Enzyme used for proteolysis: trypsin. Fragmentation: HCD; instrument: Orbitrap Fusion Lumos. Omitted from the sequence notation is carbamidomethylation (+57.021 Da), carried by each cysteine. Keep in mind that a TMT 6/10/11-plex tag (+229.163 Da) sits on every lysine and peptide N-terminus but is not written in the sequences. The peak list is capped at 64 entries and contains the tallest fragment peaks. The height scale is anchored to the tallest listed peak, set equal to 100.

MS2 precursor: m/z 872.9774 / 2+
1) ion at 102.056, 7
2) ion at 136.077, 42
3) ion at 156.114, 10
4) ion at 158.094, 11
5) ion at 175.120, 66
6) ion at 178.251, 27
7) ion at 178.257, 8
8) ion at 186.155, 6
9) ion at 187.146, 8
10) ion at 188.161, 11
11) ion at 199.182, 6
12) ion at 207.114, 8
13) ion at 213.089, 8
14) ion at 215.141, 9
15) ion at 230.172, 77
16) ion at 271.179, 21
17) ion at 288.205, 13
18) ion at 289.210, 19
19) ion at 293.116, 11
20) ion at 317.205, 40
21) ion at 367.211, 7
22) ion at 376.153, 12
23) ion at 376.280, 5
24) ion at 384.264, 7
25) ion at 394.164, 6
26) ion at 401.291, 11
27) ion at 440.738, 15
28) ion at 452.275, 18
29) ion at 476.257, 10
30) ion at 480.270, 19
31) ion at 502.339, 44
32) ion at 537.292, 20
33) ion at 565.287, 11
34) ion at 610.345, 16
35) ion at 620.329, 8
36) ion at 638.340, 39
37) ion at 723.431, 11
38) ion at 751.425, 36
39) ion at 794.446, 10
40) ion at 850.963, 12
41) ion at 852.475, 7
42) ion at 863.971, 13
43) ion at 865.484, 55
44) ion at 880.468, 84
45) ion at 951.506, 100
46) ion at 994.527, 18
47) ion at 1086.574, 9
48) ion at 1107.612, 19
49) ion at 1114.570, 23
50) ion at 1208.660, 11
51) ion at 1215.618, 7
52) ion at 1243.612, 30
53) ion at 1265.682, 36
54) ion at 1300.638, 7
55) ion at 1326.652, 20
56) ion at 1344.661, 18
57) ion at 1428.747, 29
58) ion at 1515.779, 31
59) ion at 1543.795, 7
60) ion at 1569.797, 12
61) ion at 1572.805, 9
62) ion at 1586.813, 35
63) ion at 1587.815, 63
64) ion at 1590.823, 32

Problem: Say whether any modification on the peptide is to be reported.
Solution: No, nothing to report.

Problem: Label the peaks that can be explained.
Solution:
y1 175.120
y2 288.205
y3 401.291
y4 502.339
y6 794.446
y7 865.484
y8 994.527
y9 1107.612
y10 1208.660
y11 1265.682
y12 1428.747
b1 317.205
b2 480.270
b3 537.292
b4 638.340
b5 751.425
b6 880.468
b7 951.506
b8 1114.570
b9 1243.612
b10 1344.661
y1-NH3 158.094
y2-NH3 271.179
y3-NH3 384.264
b4-H2O 620.329
b10-H2O 1326.652
a1 289.210
a2 452.275
a4 610.345
a5 723.431
a6 852.475
a8 1086.574
a9 1215.618
prec-H2O²⁺ 863.971
internal-TL-CO 187.146
internal-TL 215.141
internal-YE 293.116
internal-YET-H2O 376.153
internal-YET 394.164
Imm-E 102.056
Imm-Y 136.077
tag ion 230.172

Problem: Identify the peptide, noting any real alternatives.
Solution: SYGTLEAYETLIR - near certain, 99%

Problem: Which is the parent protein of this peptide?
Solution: MotA/TolQ/ExbB proton channel (Dhaf_4199, B8FTW4), residues 71 to 83.